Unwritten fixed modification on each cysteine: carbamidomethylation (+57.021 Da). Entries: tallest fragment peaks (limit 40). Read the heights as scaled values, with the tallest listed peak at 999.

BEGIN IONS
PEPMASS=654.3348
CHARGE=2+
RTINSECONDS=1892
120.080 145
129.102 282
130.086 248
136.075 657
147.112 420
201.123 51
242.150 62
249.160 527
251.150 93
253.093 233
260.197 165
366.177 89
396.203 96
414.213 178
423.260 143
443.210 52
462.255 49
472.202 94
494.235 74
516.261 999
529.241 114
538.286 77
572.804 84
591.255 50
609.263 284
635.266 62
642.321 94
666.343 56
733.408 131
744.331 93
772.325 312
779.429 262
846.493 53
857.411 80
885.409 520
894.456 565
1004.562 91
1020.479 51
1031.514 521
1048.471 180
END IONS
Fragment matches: [(147.112, "y1"), (260.197, "y2"), (423.260, "y3"), (538.286, "y4"), (666.343, "y5"), (779.429, "y6"), (894.456, "y7"), (1031.514, "y8"), (516.261, "y8(2+)"), (572.804, "y9(2+)"), (414.213, "b3"), (529.241, "b4"), (642.321, "b5"), (885.409, "b7"), (443.210, "b7(2+)"), (1048.471, "b8"), (129.102, "y1-18"), (130.086, "y1-17"), (396.203, "b3-18"), (249.160, "a2"), (857.411, "a7"), (1020.479, "a8"), (242.150, "internal LQ"), (251.150, "internal IH"), (253.093, "internal HD"), (366.177, "internal IHD"), (472.202, "internal DLQD"), (494.235, "internal HDLQ"), (136.075, "imm. Y")]
Likeliest peptide: YIHDLQDYIK
Reliability: 99%
Not ruled out: nothing close
PTMs: none; Elemental formula: C61H90N14O18; Share of listed intensity explained: 84%; Bond coverage: 9 of 9; From protein: 2,3-bisphosphoglycerate-independent phosphoglycerate mutase (gpmI, A5FJ26); Location: 162-171; Order not shown by the fragments: none

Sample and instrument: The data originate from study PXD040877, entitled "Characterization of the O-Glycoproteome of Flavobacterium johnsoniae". The sample material stems from Flavobacterium johnsoniae UW101. Conditions of this sample: strain: UW101; extract: SDS-PAGE gel bands, trypsin digest. The peptides result from digestion with trypsin. Spectra were acquired on Orbitrap Fusion Lumos.